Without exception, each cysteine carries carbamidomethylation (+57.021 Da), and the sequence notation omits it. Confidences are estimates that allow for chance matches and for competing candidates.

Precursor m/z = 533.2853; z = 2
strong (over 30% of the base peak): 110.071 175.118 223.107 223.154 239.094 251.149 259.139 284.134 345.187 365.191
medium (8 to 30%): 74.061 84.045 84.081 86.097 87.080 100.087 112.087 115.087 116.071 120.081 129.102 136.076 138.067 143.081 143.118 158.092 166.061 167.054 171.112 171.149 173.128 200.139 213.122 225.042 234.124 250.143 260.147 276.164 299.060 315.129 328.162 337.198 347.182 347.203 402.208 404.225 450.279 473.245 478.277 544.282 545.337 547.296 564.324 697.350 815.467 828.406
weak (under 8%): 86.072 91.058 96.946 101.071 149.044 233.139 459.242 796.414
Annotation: 175.118 [y1]; 545.337 [y5]; 815.467 [y8]; 158.092 [y1-17]; 223.107 [a2]; 86.097 [imm L/I]; 112.087 [imm R-17]; 136.076 [imm Y]
Peptide call: SYNGVAVLSR, highly likely, 90%
Modified residues: none | Matched intensity: 14% | Bonds covered: 3 of 9 | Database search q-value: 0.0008 | Measured neutral mass: 1064.556 Da | Order not fixed by the main ion series: S1-Y2, N3-V5, A6-S9

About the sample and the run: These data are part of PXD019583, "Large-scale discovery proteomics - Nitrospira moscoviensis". Derived from Nitrospira moscoviensis. Conditions of this sample: run type: fraction series; strain: M-1; genome: NZ_CP011801.1; material: cells; medium: NOB mineral salts medium with nitrite; setting: membrane bioreactor, steady state; extract: soluble protein fraction, high pH reversed-phase fractionated; fraction: high pH fraction 8. Proteolysis was carried out with trypsin. The mass spectrometer used for acquisition was Q Exactive.